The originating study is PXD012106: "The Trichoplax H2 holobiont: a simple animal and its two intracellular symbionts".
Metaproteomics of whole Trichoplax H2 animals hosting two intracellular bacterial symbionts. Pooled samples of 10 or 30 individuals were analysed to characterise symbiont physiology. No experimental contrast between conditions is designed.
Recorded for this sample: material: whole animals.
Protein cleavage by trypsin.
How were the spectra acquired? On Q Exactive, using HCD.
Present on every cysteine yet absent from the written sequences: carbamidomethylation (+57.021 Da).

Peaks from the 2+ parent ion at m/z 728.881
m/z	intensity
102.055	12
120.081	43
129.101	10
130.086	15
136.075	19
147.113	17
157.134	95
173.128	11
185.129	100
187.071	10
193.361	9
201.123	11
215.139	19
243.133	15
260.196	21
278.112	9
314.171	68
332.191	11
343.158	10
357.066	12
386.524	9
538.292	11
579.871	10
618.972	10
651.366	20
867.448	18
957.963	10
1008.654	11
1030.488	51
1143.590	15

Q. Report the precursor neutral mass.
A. (m/z − 1.00728) × 2 = 1455.747 Da.

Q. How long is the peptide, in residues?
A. 12 residues.

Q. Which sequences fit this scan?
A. ALELYTDIYDIK, almost certain

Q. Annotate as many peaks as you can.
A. 147.113 (y1), 260.196 (y2), 538.292 (y4), 651.366 (y5), 867.448 (y7), 1143.590 (y9), 185.129 (b2), 314.171 (b3), 129.101 (y1-H2O), 130.086 (y1-NH3), 157.134 (a2), 215.139 (int. LE-CO), 243.133 (int. LE), 102.055 (E immonium), 136.075 (Y immonium)

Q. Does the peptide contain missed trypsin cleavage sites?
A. Zero missed sites.